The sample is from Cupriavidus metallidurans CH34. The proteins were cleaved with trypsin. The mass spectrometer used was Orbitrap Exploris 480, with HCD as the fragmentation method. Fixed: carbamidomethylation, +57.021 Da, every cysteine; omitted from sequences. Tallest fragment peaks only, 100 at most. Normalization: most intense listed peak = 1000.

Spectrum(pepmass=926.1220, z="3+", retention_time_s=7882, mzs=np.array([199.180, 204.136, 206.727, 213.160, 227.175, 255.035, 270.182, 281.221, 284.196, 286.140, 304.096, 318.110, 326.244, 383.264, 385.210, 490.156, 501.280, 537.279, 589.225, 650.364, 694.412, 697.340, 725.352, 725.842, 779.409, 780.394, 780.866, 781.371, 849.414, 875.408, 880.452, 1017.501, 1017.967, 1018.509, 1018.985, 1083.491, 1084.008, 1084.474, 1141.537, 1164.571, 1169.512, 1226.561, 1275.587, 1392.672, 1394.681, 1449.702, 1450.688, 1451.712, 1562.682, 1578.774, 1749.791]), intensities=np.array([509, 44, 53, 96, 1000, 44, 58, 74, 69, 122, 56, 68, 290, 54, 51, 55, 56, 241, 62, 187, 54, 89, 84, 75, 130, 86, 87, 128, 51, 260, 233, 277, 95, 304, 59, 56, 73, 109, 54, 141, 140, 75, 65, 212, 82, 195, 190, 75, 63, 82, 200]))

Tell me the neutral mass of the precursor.
With 1.00728 as the proton mass, (m/z − 1.00728) × 3 = 2775.344 Da.

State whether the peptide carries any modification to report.
Negative.

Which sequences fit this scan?
LLVLGDMGEVGDQGPMFHTEIGAYAR (confidence 0.99)

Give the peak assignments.
a2: 199.180
internal-LV: 213.160
b2: 227.175
internal-VLG: 270.182
internal-LGD: 286.140
internal-GDM: 304.096
internal-MGE: 318.110
b3: 326.244
internal-LVLG: 383.264
internal-VLGD: 385.210
y5: 537.279
y6: 650.364
y13^2+: 725.352
y7: 779.409
y14-NH3^2+: 780.866
y14-NH3^2+ M+1: 781.371
y16^2+: 875.408
y8: 880.452
y9: 1017.501
y19^2+: 1017.967
y9 M+1: 1018.509
y20^2+: 1083.491
y10: 1164.571
y22^2+: 1169.512
y24^2+: 1275.587
y12: 1392.672
y13: 1449.702
y16: 1749.791

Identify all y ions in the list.
y5, y6, y7, y8, y9, y10, y12, y13, y16, y19, y20, y22 and y24.

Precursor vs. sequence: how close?
From the calculated m/z, 926.1193, an error of +2.9 ppm follows.